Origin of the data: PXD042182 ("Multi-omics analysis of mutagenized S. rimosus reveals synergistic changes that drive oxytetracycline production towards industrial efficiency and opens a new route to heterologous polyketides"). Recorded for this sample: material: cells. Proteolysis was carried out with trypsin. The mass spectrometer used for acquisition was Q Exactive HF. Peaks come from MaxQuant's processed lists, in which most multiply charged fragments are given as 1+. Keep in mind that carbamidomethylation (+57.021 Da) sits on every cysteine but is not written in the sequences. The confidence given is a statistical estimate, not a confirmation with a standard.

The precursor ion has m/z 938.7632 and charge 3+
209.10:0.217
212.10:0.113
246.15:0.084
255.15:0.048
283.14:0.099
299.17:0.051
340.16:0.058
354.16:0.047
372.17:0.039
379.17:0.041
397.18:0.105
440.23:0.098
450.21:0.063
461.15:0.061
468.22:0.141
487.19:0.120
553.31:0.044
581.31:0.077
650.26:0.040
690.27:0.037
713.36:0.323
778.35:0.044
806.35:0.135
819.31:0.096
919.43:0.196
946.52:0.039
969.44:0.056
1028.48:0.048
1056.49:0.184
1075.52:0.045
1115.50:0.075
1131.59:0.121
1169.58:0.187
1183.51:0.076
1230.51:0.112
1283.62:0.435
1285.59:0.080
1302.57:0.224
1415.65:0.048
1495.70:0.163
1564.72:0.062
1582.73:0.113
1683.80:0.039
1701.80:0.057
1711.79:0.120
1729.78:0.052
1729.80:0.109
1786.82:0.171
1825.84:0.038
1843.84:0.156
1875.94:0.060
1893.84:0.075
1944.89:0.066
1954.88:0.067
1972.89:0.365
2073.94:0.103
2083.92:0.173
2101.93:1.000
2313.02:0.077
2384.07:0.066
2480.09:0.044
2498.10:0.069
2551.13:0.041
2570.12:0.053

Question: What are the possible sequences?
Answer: HAYDYGVIHLNPDSFGGEEPGGAGGALGG (99%)

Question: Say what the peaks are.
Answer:
ion	m/z
y(3)	246.15
y(10)	713.36
b(2)	209.10
b(3)	372.17
b(4)	487.19
b(5)	650.26
b(7)	806.35
b(8)	919.43
b(9)	1056.49
b(10)	1169.58
b(11)	1283.62
b(13)	1495.70
b(14)	1582.73
b(15)	1729.80
b(16)	1786.82
b(17)	1843.84
b(18)	1972.89
b(19)	2101.93
b(22)	2313.02
b(23)	2384.07
b(25)	2498.10
y(4)-H2O	299.17
b(3)-H2O	354.16
b(14)-H2O	1564.72
b(15)-H2O	1711.79
b(17)-H2O	1825.84
b(18)-H2O	1954.88
b(19)-H2O	2083.92
b(25)-H2O	2480.09
b(26)-H2O	2551.13
a(7)	778.35
a(15)	1701.80
a(18)	1944.89
a(19)	2073.94
internal-NP	212.10
internal-PGGA	283.14
internal-PGGAG	340.16
internal-PGGAGG	397.18